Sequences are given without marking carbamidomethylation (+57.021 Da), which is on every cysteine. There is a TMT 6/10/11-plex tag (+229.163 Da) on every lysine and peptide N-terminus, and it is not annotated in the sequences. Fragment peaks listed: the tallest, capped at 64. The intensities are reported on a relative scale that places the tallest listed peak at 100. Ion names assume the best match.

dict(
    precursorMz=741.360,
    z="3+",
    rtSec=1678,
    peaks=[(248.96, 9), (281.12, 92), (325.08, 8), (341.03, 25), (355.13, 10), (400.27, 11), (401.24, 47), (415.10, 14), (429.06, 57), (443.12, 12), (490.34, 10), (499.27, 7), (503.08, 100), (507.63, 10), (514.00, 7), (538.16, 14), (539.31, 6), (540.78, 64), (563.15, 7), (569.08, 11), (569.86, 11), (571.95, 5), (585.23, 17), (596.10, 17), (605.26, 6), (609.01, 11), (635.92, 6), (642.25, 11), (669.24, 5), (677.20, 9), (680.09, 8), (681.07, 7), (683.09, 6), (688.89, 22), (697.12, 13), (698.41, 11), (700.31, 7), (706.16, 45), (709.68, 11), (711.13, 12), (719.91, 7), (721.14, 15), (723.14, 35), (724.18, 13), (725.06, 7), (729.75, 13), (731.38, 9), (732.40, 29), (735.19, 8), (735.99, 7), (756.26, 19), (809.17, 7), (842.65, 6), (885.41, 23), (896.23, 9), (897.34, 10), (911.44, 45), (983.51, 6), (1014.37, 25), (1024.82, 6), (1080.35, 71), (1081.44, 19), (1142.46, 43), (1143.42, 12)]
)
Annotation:
y3	401.24
y4	538.16
y7	809.17
y8	896.23
y10	1080.35
y10(2+)	540.78
y11(2+)	605.26
y12(2+)	669.24
b2	400.27
b4	585.23
b5	642.25
b6	756.26
b7	885.41
b8	1014.37
b9	1142.46
b9(2+)	571.95
b16(2+)	911.44
b12-18(2+)	698.41
a3	429.06
y4 isotope	539.31
y10 isotope	1081.44
b9 isotope	1143.42
Peptide call: AVGQGNEEQPSSAEAHPER
Confidence: confident
Monoisotopic mass: 2221.0562 Da | Intensity explained: 44% | Species: Mus musculus | Observed mass: 2221.058 Da

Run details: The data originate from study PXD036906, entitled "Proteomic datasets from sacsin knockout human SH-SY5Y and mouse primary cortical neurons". The material is from Mus musculus. The sample was digested using trypsin. MS2 fragmentation method: CID. The fragment scans are low resolution (about ±0.5 m/z).